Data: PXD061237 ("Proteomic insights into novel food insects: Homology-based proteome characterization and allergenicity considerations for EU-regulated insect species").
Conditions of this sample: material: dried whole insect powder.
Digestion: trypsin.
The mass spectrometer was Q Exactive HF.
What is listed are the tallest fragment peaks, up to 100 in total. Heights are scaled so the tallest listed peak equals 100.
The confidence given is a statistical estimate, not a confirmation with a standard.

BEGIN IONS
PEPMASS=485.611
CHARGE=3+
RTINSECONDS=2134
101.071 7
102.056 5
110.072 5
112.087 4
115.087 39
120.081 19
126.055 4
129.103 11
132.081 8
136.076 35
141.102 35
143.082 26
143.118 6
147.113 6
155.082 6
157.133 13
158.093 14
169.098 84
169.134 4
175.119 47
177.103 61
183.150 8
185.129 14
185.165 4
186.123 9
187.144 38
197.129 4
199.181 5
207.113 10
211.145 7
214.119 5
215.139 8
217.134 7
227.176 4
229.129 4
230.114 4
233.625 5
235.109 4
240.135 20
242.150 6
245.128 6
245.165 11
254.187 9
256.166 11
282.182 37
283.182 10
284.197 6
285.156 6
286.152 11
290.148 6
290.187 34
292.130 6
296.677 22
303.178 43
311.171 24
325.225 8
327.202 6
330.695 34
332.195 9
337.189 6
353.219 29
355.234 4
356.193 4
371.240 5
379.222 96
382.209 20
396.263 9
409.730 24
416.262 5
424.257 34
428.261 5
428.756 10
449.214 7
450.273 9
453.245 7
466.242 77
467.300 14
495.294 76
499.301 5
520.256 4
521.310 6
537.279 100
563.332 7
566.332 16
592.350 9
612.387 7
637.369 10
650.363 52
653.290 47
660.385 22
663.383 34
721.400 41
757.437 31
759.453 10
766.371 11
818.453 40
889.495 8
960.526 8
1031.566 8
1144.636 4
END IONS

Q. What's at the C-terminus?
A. It is arginine (R).

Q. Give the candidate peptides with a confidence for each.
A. AAPAIAAAPALAYGAR
Reliability: secure

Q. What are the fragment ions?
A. immonium R-NH3 at 112.087; a2 at 115.087; immonium Y at 136.076; internal AP-CO at 141.102; b2 at 143.082; internal AI-CO at 157.133; y1-NH3 at 158.093; internal AP at 169.098; y1 at 175.119; internal AI at 185.129; internal AY-CO at 207.113; internal AAA at 214.119; y2-NH3 at 229.129; y4^2 at 233.625; internal AY at 235.109; b3 at 240.135; internal AIA at 256.166; internal PAI at 282.182; y3-NH3 at 286.152; internal AYG at 292.130; y3 at 303.178; b4 at 311.171; internal AIAA at 327.202; internal APAI at 353.219; a5 at 396.263; y8^2 at 409.730; b5 at 424.257; y4-NH3 at 449.214; y4 at 466.242; a6 at 467.300; b6 at 495.294; y5-NH3 at 520.256; y5 at 537.279; b7 at 566.332; b8 at 637.369; y6 at 650.363; y7 at 721.400; y8 at 818.453; y9 at 889.495; y10 at 960.526; y11 at 1031.566

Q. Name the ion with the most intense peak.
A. The signal at m/z 537.279 is annotated y5: the last 5 residues (AYGAR), charge 1+.

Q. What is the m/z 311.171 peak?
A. The peak at m/z 311.171 comes from b4, that is, the first 4 residues (AAPA), charge 1+.

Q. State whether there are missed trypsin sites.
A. No missed cleavages.

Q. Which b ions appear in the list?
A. b2, b3, b4, b5, b6, b7 and b8.